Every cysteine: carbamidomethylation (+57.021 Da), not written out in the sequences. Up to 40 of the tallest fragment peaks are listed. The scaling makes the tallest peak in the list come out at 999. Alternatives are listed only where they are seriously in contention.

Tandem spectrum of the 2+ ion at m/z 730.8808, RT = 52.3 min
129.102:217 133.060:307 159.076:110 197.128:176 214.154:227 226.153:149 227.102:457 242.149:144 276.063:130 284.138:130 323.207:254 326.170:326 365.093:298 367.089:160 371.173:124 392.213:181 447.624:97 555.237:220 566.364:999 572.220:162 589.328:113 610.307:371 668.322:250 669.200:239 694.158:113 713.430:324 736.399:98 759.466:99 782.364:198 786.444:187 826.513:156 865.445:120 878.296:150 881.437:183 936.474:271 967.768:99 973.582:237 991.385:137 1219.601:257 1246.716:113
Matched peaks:
589.328: y6
736.399: y7
865.445: y8
936.474: y9
1219.601: y11
610.307: y11^2+
242.149: b2
129.102: y1-H2O
214.154: a2
Top hit: QLPWAEFTGGQVK, probability 0.90
Modified residues: none
Intensity explained: 21%
Bonds covered: 5 of 12
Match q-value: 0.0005
Observed mass: 1459.747 Da
Order not shown by the fragments: Q1-L2, P3-W4, T8-K13
Probably co-isolated: DCGCKPCICTVPEVSSVFIFPPKPK (4+, m/z 731.36): b2 276.063, y5 566.364, y6 713.430, y7 826.513, b7 878.296, y8 973.582, y11 1246.716

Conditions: Digestion was done with trypsin. Spectra from Orbitrap Fusion Lumos, fragmentation method HCD.